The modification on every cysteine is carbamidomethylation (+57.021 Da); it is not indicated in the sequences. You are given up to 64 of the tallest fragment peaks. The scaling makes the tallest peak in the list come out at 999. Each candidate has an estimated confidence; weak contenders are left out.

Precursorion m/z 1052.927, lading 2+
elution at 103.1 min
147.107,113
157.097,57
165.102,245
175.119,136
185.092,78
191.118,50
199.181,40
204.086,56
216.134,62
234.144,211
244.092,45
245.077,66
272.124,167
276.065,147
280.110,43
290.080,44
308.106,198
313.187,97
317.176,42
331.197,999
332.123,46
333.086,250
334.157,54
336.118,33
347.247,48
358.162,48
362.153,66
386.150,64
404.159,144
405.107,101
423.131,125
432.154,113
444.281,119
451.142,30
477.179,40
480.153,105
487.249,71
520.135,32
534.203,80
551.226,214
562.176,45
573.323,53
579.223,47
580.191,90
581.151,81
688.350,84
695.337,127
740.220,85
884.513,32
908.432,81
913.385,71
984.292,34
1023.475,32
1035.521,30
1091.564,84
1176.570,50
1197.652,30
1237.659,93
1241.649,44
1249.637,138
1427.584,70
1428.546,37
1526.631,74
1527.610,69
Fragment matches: y2-H2O (216.134) | y2 (234.144) | int. DGV (272.124) | a2 (280.110) | b2 (308.106) | y3-H2O (313.187) | y3 (331.197) | int. CDG (333.086) | int. DGY (336.118) | int. DEI (358.162) | int. DCE (405.107) | b3 (423.131) | int. CDGV (432.154) | y4 (444.281) | int. DGYD (451.142) | b4 (480.153) | int. DCED (520.135) | a5 (551.226) | y5 (573.323) | b5 (579.223) | y6 (688.350) | y8 (908.432) | y13 (1526.631)
Candidate: FCDGVVDCEDGYDEIPSK
ID confidence: secure, 99%
Mods: only the fixed ones; Calculated monoisotopic mass: 2103.8401 Da; Bond coverage: 10 of 17; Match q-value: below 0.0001; Measured neutral mass: 2103.839 Da

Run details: Organism of origin: Schistosoma mansoni. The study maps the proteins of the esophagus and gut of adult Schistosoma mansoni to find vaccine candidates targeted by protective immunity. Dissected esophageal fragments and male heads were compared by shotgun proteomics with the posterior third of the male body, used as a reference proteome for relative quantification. Sample details: material: male head; time: adult, 45 days after mouse infection; sex: male. The protease here was trypsin.